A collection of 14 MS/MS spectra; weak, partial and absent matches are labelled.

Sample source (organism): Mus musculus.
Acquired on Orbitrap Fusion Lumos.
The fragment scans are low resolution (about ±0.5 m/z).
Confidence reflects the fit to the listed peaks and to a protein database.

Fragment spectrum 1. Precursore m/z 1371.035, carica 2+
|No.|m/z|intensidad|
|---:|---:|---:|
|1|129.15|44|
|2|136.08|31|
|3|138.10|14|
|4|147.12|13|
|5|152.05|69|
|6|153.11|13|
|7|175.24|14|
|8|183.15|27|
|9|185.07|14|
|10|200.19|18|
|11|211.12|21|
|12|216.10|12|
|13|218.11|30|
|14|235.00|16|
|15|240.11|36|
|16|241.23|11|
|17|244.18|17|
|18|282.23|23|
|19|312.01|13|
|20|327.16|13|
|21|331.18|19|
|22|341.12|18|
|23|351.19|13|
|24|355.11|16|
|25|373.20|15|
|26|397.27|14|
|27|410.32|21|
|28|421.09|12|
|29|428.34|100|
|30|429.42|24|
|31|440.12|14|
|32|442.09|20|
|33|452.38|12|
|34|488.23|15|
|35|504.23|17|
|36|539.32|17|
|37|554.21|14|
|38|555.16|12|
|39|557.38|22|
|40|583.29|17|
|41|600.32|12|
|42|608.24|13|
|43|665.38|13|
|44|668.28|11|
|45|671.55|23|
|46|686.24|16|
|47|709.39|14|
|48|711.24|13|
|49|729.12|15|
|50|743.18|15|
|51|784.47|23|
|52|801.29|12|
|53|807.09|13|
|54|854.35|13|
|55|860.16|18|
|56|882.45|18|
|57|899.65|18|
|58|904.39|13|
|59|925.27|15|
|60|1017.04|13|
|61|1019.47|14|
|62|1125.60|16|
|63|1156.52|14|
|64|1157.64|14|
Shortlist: not identified

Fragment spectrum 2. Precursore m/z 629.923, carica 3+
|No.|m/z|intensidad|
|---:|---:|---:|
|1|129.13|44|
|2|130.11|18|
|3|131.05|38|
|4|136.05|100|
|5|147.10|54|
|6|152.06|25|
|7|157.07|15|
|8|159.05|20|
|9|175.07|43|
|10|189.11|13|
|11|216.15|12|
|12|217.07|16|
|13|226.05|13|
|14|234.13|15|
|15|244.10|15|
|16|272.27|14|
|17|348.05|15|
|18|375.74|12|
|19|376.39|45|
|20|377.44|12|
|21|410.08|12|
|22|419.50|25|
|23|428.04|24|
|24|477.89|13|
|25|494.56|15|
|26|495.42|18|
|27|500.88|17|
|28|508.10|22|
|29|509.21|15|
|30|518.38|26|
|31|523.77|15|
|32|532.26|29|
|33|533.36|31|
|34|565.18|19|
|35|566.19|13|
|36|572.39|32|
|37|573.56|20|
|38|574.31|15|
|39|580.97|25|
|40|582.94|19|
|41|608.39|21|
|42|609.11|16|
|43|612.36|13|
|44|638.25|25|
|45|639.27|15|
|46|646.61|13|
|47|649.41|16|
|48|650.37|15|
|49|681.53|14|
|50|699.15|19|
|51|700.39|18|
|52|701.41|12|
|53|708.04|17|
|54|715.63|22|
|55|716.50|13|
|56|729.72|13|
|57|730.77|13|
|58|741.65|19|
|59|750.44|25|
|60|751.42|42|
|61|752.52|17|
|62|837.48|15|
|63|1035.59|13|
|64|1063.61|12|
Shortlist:
  SSS[Phospho]SS[Phospho]QESLNRPFSSK	0.25
  SSSS[Phospho]S[Phospho]QESLNRPFSSK	0.20
  SS[Phospho]SSS[Phospho]QESLNRPFSSK	0.15
  SSS[Phospho]S[Phospho]SQESLNRPFSSK	0.10
  something unlisted	0.30
Same sequence; the site is what is uncertain.
Peaks accounted for (top candidate):
129.13	y1-18
147.10	y1
157.07	b2-18
175.07	b2
216.15	y2-18
217.07	y2-17
234.13	y2
244.10	b3-98
518.38	y9^2 or b9-18^2
565.18	y5
572.39	y14^3
582.94	y10^2
681.53	y12-98^2
1035.59	y9

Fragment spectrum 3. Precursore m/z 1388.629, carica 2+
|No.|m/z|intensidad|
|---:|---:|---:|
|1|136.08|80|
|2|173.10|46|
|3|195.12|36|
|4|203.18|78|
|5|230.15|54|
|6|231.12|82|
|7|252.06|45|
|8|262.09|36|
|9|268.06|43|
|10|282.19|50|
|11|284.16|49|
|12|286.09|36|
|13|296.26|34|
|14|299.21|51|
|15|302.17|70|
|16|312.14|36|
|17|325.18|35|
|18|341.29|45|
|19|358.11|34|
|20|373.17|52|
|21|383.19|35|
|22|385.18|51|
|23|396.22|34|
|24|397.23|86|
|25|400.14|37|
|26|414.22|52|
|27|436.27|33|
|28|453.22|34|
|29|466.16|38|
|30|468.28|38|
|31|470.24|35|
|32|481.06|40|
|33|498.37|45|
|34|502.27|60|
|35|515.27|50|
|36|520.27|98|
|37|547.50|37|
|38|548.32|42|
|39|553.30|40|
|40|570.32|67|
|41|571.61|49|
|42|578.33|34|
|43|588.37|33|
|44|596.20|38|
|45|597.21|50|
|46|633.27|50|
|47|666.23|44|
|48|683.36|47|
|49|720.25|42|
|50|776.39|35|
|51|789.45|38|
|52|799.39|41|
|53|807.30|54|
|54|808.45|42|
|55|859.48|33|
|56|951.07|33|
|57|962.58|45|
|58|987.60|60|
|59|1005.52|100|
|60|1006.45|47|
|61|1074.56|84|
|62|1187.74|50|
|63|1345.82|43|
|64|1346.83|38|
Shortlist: unknown

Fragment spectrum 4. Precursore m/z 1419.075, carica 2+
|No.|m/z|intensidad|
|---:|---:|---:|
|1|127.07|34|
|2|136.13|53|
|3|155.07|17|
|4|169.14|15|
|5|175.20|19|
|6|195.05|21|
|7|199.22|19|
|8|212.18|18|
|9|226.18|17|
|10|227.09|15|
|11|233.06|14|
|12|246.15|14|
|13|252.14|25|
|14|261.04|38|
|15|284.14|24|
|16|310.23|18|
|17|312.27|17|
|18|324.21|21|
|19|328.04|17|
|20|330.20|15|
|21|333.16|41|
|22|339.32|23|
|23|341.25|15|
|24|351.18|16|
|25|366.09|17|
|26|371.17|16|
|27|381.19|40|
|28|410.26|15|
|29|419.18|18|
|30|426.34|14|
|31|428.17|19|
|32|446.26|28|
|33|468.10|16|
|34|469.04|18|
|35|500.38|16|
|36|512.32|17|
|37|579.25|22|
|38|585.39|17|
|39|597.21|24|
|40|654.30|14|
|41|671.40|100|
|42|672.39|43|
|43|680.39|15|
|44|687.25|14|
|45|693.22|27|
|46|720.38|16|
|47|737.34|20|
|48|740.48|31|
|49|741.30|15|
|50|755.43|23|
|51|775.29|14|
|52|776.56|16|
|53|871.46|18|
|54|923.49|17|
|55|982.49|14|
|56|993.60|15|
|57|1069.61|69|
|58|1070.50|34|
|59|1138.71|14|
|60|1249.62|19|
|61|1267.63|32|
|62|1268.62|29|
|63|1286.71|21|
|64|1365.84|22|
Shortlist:
  GPPEGSETMPYIDES[Phospho]PTMS[Phospho]PQLSAR	0.95
Modifications: phosphorylation on S15 and phosphorylation on S19; Matched intensity: 44%
Peaks accounted for:
127.07	a2
136.13	imm(Y)
155.07	b2
175.20	y1
246.15	y2
252.14	b3
333.16	y3
381.19	b4
410.26	a5
446.26	y4
654.30	b7
671.40	y6
672.39	y6+i
737.34	b8-18
740.48	y7-98
741.30	y7-98+i
755.43	b8
871.46	y8-98
1069.61	y10-98
1070.50	y9

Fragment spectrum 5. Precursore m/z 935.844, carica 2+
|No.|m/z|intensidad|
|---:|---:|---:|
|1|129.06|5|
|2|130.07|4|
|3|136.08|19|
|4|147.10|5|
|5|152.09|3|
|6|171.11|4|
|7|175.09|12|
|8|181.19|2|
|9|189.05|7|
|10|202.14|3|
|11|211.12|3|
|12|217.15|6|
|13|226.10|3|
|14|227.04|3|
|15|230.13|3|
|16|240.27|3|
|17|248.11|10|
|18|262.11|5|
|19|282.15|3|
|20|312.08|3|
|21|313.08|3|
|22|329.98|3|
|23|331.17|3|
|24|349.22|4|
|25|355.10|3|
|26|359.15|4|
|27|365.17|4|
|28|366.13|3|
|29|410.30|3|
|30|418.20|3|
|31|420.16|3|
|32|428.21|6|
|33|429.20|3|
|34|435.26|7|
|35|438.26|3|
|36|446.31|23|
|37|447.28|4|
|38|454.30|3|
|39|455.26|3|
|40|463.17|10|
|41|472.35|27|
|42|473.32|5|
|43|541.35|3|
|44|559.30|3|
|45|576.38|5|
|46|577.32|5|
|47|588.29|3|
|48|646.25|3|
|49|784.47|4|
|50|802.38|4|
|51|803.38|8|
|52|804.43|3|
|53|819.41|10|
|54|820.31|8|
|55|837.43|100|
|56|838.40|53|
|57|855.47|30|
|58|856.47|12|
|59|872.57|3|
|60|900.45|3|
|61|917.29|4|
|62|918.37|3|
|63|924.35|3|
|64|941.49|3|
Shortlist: none found

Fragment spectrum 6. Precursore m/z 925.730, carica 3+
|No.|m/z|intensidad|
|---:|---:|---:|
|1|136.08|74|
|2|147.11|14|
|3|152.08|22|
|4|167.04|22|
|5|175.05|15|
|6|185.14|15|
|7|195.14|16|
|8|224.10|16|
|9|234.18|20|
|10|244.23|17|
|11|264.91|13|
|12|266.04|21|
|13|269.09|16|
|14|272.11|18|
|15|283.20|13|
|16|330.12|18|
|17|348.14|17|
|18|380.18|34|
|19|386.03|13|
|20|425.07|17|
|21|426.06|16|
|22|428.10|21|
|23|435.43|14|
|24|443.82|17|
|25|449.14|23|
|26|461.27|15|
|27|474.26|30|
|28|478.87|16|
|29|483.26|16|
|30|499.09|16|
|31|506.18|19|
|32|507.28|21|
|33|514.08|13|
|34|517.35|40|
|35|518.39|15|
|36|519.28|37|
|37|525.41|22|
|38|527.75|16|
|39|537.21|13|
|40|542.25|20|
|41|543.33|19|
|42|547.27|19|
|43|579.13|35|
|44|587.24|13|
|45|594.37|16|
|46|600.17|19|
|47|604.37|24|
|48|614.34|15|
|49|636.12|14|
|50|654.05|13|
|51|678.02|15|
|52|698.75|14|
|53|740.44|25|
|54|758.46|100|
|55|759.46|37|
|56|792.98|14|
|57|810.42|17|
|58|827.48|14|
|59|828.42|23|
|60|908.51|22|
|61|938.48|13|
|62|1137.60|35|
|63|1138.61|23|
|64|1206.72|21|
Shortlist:
  GAHAHS[Phospho]GPTSAGSSSVPS[Phospho]PGQPGSPSVSK	0.35
  GAHAHSGPTS[Phospho]AGSSSVPS[Phospho]PGQPGSPSVSK	0.10
  GAHAHSGPTSAGSS[Phospho]SVPS[Phospho]PGQPGSPSVSK	0.10
  GAHAHSGPT[Phospho]SAGSSSVPS[Phospho]PGQPGSPSVSK	0.10
  something unlisted	0.35
Same sequence; the site is what is uncertain.
Peaks accounted for (top candidate):
147.11	y1
234.18	y2
272.11	b6-98^2
380.18	y8^2
474.26	b5
478.87	b11-98^2
507.28	b12-98^2
517.35	y5
518.39	y5+i
527.75	b11^2
579.13	b19-98^3 or b18^3
594.37	b14-98^2
604.37	y6
678.02	b15-18^2
740.44	y8-18 or y16-98^2
758.46	y8
759.46	y8+i
1206.72	y13-98 or y26-98^2

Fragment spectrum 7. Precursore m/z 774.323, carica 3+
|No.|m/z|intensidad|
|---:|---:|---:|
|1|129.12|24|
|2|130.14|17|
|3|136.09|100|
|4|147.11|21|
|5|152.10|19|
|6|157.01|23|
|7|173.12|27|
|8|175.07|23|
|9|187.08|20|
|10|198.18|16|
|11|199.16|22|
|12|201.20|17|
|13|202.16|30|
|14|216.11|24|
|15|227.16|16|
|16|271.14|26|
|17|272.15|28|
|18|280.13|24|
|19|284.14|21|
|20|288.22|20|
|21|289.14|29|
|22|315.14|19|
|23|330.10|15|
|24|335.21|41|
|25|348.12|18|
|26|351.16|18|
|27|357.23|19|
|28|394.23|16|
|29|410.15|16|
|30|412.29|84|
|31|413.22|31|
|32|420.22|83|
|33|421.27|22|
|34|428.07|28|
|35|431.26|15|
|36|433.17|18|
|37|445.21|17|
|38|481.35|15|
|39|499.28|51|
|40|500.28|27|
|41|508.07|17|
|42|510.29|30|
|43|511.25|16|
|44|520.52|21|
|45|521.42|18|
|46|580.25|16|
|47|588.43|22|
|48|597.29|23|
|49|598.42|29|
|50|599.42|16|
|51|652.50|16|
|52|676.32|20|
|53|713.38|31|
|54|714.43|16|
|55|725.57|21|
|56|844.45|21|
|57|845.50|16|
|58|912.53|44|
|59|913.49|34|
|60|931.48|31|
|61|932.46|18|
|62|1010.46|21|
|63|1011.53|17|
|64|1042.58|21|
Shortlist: not identified

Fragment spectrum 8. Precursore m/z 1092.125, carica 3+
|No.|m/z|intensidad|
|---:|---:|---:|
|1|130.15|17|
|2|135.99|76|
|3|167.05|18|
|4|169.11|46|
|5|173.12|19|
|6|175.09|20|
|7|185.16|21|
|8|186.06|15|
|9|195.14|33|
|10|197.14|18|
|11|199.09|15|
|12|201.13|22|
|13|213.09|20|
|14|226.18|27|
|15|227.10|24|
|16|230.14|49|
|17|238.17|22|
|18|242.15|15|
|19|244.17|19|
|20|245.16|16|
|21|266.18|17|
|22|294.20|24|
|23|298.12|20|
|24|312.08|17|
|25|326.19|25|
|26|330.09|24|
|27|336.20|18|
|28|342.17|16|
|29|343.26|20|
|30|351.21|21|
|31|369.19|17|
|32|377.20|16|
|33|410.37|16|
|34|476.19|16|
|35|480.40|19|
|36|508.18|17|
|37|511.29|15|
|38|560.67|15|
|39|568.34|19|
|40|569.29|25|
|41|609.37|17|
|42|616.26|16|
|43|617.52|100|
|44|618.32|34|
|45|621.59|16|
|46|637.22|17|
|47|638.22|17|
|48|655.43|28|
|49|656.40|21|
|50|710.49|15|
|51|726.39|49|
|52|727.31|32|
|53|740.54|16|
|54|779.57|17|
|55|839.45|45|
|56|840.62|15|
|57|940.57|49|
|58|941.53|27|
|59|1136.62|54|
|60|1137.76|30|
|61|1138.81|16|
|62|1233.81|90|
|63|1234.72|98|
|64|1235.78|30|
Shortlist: no confident match

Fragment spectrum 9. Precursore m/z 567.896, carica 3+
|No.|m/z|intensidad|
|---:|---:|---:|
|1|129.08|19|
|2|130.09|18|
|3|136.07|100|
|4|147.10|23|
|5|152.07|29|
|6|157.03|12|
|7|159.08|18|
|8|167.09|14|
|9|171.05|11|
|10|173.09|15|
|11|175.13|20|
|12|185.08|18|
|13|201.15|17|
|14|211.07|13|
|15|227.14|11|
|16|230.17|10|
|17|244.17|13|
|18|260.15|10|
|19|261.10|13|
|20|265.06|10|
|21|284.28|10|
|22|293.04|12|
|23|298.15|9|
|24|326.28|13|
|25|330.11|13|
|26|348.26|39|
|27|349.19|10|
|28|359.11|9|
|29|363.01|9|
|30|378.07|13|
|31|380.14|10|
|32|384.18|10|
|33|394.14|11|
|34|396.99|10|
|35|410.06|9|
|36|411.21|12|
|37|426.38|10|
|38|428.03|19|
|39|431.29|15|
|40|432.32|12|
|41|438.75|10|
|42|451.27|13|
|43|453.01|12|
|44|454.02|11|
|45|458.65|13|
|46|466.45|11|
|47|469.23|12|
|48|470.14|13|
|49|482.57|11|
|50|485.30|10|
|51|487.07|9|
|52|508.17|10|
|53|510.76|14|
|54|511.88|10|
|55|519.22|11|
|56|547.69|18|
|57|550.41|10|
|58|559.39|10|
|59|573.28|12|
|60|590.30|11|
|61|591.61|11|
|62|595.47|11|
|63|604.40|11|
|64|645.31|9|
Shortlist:
  LPS[Phospho]PTS[Phospho]PLS[Phospho]PHSNK	0.55
  LPSPT[Phospho]S[Phospho]PLS[Phospho]PHSNK	0.25
  LPS[Phospho]PT[Phospho]SPLS[Phospho]PHSNK	0.15
Same sequence; the site is what is uncertain.
Peaks accounted for (top candidate):
129.08	y1-18
147.10	y1
211.07	b2
261.10	y2
330.11	y3-18
348.26	y3
378.07	b3

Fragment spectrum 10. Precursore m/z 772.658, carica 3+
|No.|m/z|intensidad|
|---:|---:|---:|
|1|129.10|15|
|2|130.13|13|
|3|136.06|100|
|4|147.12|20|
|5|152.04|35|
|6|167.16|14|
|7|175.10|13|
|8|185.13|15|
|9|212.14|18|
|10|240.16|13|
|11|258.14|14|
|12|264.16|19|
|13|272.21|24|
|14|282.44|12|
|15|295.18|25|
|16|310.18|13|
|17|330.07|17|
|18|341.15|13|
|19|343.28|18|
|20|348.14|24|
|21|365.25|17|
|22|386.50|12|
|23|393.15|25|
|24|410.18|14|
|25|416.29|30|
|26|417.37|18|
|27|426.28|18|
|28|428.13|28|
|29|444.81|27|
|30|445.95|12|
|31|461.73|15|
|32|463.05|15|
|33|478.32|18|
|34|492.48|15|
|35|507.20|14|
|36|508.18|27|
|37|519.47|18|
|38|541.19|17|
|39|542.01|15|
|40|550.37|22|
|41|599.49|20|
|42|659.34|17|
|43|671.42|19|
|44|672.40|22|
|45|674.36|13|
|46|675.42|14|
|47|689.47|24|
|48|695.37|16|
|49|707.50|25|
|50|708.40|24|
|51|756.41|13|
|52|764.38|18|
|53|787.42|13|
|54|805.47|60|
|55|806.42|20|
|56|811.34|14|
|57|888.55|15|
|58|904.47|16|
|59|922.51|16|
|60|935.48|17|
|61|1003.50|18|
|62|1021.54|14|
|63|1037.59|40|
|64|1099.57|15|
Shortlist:
  EKS[Phospho]PPDQSAVPNT[Phospho]PPST[Phospho]PVK	0.65
  EKSPPDQS[Phospho]AVPNT[Phospho]PPST[Phospho]PVK	0.25
  EKS[Phospho]PPDQSAVPNT[Phospho]PPS[Phospho]TPVK	0.05
Same sequence; the site is what is uncertain.
Peaks accounted for (top candidate):
147.12	y1
240.16	b2-18
258.14	b2
310.18	b5^2
343.28	y3
426.28	y4-98 or b8-98^2
461.73	b9-98^2
599.49	y10^2
707.50	y7-98 or b13-98^2
764.38	b7-98
787.42	y7-18
805.47	y7
806.42	y7+i
922.51	b9-98
1003.50	b9-17
1099.57	y10-98

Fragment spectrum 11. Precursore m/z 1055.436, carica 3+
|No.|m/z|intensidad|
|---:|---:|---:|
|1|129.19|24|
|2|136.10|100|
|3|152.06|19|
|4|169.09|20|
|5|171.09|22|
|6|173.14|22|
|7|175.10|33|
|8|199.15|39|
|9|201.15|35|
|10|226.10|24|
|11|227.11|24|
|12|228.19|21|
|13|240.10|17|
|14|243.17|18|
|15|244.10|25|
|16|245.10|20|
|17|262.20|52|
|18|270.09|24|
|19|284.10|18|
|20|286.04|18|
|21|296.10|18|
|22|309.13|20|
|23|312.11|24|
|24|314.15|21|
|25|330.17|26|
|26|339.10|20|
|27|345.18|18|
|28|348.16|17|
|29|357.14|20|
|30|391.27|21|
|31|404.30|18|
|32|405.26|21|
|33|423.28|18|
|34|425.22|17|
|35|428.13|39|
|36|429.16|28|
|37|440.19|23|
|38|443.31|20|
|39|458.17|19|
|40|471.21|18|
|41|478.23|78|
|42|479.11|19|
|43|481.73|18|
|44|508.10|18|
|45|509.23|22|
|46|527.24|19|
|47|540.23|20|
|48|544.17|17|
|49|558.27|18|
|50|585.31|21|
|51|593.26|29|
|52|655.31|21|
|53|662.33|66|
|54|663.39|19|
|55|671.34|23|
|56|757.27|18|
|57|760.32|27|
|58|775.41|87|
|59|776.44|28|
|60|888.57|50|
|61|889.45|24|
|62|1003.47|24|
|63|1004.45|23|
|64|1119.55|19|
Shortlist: unknown

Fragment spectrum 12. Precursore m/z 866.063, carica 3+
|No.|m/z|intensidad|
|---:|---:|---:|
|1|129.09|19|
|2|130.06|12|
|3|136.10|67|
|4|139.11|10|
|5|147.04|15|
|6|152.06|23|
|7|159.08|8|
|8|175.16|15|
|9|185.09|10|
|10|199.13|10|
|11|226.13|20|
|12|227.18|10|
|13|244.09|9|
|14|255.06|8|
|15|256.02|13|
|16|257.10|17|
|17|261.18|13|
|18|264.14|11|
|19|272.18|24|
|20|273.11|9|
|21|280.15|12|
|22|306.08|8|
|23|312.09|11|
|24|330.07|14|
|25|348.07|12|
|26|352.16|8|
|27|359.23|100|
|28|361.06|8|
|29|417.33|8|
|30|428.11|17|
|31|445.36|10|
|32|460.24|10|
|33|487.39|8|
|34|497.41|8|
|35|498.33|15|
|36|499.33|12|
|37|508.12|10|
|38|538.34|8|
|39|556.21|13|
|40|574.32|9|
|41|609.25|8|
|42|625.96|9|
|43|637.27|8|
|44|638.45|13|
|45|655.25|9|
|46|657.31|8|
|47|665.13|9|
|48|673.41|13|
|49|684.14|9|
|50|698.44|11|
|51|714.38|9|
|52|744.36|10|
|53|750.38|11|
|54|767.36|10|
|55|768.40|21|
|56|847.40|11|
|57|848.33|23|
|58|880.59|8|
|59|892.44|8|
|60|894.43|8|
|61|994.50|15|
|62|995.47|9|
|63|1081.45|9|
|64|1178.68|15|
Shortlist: no peptide assigned

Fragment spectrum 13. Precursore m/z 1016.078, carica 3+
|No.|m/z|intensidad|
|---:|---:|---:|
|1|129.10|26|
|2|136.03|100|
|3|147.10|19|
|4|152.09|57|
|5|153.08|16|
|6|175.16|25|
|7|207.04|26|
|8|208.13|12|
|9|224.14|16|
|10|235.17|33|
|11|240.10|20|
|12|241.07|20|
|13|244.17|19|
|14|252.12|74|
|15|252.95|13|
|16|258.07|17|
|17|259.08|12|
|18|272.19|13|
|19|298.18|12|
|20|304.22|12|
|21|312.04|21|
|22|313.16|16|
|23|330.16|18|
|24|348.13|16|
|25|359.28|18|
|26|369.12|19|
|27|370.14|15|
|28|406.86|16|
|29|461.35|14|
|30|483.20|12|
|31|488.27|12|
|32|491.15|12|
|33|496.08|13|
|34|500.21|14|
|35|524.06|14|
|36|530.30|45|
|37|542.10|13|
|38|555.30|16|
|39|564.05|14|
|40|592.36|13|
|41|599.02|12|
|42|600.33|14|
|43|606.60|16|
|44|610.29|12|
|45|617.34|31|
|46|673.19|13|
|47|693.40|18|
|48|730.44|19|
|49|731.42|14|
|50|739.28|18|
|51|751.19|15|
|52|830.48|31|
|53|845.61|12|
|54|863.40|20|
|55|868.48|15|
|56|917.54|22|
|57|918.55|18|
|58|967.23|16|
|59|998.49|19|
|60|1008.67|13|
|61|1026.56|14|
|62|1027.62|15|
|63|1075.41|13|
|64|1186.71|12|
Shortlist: no confident match

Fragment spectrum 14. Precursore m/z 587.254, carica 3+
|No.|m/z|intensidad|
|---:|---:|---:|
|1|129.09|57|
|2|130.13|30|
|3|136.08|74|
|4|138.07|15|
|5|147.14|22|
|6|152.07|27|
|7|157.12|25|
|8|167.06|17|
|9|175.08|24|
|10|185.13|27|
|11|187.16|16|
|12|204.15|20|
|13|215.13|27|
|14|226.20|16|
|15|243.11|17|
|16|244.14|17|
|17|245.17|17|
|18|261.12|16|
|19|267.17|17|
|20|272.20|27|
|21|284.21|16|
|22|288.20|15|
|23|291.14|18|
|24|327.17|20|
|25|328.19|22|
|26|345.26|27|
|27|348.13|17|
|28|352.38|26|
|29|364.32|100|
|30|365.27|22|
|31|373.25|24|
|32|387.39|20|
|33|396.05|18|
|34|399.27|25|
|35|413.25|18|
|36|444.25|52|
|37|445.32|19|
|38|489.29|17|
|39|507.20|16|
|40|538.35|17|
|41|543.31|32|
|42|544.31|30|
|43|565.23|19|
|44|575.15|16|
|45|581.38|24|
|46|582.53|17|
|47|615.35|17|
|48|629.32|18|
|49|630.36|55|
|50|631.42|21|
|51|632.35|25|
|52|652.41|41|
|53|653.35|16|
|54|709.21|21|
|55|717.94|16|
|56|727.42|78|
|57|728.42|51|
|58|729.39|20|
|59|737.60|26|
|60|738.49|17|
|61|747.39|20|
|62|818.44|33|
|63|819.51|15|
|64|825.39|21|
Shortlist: no confident match